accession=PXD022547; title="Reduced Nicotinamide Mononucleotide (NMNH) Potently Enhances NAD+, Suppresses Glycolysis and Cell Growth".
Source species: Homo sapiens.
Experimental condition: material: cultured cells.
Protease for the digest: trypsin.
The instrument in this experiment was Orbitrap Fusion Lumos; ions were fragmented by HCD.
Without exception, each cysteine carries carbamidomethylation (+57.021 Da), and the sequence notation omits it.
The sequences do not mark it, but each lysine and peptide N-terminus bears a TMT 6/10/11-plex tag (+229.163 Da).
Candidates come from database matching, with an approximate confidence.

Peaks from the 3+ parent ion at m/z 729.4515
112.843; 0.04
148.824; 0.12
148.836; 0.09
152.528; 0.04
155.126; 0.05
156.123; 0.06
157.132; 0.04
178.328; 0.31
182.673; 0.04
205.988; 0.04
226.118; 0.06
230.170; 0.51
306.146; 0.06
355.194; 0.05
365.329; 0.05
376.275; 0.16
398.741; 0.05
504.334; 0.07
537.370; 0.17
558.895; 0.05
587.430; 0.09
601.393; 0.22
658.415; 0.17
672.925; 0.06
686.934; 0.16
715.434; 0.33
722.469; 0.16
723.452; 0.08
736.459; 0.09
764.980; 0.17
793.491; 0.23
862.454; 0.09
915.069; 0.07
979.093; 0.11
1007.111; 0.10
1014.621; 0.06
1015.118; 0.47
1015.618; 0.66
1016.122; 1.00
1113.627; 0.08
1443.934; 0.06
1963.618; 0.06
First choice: KKEAGGGGVGGPGAK
Estimated confidence: confident, 99%
PTMs: only the fixed ones
Chemical formula: C85[13C]16H172N22[15N]4O26
Monoisotopic mass: 2185.3354 Da
Cleavages seen: 8 of 14
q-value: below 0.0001
Protein: SERPINE1 mRNA-binding protein 1 (SERBP1, Q8NC51)
Residues: 38-52
Taxon: Homo sapiens
Precursor neutral mass: 2185.333 Da
Residues the ladder does not order: K2-E3, A4-G8, G13-A14
Peak annotations: intact tag = 230.170; y6+ = 715.434; b11++ = 793.491; y4+ = 601.393; b10++ = 764.980; b3++ = 537.370; y5+ = 658.415; y1+ = 376.275; b8++ = 686.934; b9++ = 736.459; b1+ = 587.430; prec-H2O+++ = 723.452; y12+ = 1113.627; y3+ = 504.334; int(PGA) = 226.118